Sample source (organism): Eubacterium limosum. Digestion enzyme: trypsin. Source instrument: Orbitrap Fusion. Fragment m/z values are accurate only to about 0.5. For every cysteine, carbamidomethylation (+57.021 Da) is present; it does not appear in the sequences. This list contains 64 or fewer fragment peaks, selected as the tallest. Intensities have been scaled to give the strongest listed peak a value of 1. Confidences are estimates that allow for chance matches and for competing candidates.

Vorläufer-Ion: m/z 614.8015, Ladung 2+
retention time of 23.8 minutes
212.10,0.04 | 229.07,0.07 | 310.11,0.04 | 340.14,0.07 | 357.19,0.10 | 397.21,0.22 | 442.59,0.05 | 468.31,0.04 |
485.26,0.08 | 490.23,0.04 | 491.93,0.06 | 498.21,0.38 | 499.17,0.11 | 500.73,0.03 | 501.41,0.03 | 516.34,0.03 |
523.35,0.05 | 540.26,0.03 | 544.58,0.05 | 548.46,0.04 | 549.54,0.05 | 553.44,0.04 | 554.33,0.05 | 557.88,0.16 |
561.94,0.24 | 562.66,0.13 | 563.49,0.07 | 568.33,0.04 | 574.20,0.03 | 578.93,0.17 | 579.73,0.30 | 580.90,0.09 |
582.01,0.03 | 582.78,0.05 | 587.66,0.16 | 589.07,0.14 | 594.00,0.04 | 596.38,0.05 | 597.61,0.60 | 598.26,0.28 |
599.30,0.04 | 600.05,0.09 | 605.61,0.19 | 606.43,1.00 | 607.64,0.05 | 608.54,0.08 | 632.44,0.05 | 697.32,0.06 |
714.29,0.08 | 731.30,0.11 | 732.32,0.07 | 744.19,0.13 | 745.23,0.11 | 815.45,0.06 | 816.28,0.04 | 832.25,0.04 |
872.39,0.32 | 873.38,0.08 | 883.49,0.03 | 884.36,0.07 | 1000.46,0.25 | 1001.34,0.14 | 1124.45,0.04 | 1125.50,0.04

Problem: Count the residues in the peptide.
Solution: Number of residues: 10.

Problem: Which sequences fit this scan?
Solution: {"NNQQFVTSYK": "99%"}

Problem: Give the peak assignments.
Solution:
212.10	b2-NH3
229.07	b2
310.11	y2
340.14	b3-NH3
357.19	b3
397.21	y3
485.26	b4
498.21	y4
499.17	y4 13C
500.73	y8^2
557.88	y9^2
605.61	precursor-H2O^2
714.29	b6-NH3
731.30	b6
832.25	b7
872.39	y7
873.38	y7 13C
1000.46	y8
1001.34	y8 13C

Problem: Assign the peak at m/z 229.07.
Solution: Identity of m/z 229.07: b2 - the first 2 residues (NN), charge 1+.